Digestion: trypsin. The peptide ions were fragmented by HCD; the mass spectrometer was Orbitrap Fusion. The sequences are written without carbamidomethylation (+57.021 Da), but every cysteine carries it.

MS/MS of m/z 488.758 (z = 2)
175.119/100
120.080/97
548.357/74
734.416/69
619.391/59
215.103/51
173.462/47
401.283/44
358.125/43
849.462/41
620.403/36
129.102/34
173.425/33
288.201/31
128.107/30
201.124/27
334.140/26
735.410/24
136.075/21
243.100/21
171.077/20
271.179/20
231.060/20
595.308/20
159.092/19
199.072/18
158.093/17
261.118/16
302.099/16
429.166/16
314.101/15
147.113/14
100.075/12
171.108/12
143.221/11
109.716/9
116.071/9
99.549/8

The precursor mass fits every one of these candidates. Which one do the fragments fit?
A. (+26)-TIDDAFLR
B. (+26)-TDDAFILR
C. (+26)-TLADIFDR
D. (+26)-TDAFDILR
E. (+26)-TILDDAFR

Option B.

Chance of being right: 90%
Annotated peaks: a1 at 100.075, imm(F) at 120.080, y1-NH3 at 158.093, y1 at 175.119, a2 at 215.103, internal DD at 231.060, b2 at 243.100, y2-NH3 at 271.179, y2 at 288.201, internal DDA at 302.099, internal DAF at 334.140, b3 at 358.125, y3 at 401.283, b4 at 429.166, y4 at 548.357, y5 at 619.391, y6 at 734.416, y7 at 849.462